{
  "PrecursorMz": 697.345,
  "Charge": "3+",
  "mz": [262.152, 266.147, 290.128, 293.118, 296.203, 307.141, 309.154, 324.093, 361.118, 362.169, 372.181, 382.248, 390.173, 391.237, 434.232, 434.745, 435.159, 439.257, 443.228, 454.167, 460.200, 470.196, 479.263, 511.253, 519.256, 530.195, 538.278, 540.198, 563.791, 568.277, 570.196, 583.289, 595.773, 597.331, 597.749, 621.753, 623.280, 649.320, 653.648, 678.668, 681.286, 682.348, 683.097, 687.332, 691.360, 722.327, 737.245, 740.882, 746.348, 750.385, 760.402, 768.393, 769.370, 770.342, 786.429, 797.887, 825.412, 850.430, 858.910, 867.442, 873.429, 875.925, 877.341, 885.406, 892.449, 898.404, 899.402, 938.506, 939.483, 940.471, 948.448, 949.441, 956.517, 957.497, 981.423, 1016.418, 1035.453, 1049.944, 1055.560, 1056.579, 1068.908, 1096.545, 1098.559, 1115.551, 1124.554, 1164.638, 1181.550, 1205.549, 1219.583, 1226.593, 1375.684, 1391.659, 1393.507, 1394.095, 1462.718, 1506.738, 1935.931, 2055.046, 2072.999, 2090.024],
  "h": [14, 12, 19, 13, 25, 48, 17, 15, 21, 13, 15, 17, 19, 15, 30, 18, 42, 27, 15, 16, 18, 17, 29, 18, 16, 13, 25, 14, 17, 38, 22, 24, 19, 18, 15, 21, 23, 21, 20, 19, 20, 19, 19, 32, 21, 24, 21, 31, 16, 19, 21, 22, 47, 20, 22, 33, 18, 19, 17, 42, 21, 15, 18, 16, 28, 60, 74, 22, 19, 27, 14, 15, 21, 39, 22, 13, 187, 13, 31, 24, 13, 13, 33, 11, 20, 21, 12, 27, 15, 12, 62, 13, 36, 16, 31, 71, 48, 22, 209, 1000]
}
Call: [+26.0157]-KNLDSTTVAVHGEEIYC[+57.0215]K - 0.80
Labelled peaks: y2 (307.141); y4 (583.289); y7 (898.404); y8 (1035.453); y10 (1205.549); y13 (1506.738); y17 (1935.931); b3 (382.248); b9 (956.517); b10 (1055.560); b16(2+) (892.449); b4-H2O (479.263); b7-H2O (768.393); b7-NH3 (769.370); b8-H2O (867.442); b8-H2O(2+) (434.232); b9-H2O (938.506); b9-NH3 (939.483); prec (2090.024)

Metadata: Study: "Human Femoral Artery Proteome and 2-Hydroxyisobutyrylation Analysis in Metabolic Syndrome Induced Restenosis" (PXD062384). The sample analysed here came from Homo sapiens. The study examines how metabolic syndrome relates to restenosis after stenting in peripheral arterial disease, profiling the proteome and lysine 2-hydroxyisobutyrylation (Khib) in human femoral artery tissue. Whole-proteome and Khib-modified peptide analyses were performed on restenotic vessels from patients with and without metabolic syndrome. The protease here was trypsin. Acquired on timsTOF Pro. Fragment m/z values are singly charged equivalents where a charge could be assigned, and as recorded otherwise.